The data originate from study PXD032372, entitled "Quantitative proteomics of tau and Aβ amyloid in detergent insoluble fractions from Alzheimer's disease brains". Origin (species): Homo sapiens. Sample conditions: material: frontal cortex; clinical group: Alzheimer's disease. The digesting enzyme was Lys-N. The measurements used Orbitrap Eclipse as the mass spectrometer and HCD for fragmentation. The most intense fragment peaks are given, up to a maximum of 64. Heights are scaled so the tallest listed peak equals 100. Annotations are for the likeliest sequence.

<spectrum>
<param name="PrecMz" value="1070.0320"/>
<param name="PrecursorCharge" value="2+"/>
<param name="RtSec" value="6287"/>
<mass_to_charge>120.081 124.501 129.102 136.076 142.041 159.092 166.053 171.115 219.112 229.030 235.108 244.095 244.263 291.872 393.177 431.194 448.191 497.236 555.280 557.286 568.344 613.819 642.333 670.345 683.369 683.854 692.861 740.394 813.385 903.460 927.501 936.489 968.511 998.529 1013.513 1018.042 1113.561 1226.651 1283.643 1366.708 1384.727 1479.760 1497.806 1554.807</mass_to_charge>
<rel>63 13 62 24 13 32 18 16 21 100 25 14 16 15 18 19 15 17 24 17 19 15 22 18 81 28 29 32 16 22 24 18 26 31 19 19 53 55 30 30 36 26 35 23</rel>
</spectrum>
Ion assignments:
568.344  b5
683.369  b6
927.501  b8
998.529  b9
1113.561  b10
557.286  b10++
1226.651  b11
613.819  b11++
1283.643  b12
642.333  b12++
1384.727  b13
692.861  b13++
1497.806  b14
1554.807  b15
393.177  y4-H2O
1366.708  b13-H2O
683.854  b13-H2O++
1479.760  b14-H2O
740.394  b14-H2O++
219.112  internal FA
235.108  internal SF
431.194  internal DPFA
555.280  internal PQTLD
120.081  imm(F)
Proposed sequence: KPQTLDPFADLGTLGSSSFAS (0.99)
Molecular formula: C95H147N23O33
Calculated monoisotopic mass: 2138.0532 Da
Error: -1.7 ppm
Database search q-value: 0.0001
Protein: Auxilin (DNAJC6, O75061)
Location: 672-692
Neutral mass: 2138.049 Da
Residues whose order the peaks leave open: K1-L5, P7-F8, S16-S21